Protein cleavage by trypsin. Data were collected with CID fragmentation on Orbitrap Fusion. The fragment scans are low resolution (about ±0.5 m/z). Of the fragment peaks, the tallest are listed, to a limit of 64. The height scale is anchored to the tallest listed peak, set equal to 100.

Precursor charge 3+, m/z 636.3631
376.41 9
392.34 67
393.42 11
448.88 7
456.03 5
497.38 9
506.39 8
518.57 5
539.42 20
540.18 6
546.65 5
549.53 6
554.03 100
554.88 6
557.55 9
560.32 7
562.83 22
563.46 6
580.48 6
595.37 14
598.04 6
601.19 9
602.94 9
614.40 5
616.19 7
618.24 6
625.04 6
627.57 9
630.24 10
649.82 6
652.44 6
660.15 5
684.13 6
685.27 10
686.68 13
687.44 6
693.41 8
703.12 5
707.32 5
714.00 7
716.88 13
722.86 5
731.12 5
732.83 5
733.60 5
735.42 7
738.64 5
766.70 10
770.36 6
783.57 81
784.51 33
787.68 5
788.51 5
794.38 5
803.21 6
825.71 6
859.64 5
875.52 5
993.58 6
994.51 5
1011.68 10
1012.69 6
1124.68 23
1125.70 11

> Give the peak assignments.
{"376.41": "y1 +K[+229.1629]", "539.42": "y2 +Y", "686.68": "y3 +F", "783.57": "y4 +P", "392.34": "y4²⁺", "1011.68": "b7", "506.39": "b7²⁺", "1124.68": "b8 +L", "562.83": "b8²⁺", "685.27": "b10²⁺ +PF", "766.70": "b11²⁺ +Y", "497.38": "b7-H2O²⁺", "554.03": "b8-H2O²⁺", "784.51": "y4 isotope", "1012.69": "b7 isotope", "1125.70": "b8 isotope"}

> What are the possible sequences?
[+229.1629]-FIDTGFTLPFYK[+229.1629] - 0.99

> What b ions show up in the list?
b7, b8, b10 and b11.

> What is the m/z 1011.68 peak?
m/z 1011.68 = b7; the first 7 residues (FIDTGFT), charge 1+.

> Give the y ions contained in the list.
y1, y2, y3 and y4.